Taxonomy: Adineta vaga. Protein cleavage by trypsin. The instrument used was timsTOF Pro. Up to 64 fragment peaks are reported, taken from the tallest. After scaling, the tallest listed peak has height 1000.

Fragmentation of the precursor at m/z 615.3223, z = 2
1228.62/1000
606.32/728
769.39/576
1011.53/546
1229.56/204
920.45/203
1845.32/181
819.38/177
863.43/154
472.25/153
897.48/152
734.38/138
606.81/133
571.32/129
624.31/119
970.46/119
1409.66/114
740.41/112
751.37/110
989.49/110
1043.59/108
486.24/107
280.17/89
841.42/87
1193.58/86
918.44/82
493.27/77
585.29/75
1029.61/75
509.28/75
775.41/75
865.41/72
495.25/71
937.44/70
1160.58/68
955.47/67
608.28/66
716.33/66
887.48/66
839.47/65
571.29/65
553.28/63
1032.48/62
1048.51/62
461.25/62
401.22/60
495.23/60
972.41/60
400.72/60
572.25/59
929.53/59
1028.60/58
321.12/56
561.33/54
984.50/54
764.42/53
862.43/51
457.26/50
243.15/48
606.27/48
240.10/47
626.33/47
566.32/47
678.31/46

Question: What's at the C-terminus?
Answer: Lysine, i.e. K.

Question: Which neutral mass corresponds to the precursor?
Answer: The expression (m/z − 1.00728) × 2 evaluates to 1228.630 Da.

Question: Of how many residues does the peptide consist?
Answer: 10 residues long.

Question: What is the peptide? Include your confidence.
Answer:
1) AFNKYPSFQK: very strong, 99%

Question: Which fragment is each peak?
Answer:
ion	m/z
b4	461.25
int(YPSF)	495.23
y4	509.28
y9-NH3++	571.29
y5	606.32
prec-NH3++	606.81
b5	624.31
y6-H2O	751.37
y6	769.39
y7	897.48
b8-H2O	937.44
b8	955.47
y8	1011.53